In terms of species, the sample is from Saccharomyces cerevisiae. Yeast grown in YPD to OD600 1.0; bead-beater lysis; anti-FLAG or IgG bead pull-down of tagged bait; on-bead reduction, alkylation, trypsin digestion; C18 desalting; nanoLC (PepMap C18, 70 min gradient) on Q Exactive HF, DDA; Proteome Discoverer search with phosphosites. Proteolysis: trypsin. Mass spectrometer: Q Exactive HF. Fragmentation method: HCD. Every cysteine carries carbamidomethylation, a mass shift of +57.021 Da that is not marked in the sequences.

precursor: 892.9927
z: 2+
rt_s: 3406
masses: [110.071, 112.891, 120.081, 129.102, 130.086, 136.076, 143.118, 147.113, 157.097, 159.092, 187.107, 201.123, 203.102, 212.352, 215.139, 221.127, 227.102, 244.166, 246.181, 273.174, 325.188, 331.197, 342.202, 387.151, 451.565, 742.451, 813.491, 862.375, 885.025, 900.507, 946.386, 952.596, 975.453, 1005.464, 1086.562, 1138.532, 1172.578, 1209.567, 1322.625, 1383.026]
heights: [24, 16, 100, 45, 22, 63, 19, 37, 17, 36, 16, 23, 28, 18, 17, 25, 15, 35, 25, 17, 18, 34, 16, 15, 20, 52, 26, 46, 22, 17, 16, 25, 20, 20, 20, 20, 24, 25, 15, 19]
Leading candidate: TFDDLLQHIETLIVK
Probability correct: 40%
Peak annotations: 110.071 -> Imm-H | 120.081 -> Imm-F | 129.102 -> y1-H2O | 130.086 -> y1-NH3 | 147.113 -> y1 | 221.127 -> a2 | 246.181 -> y2 | 342.202 -> DLL internal | 952.596 -> y8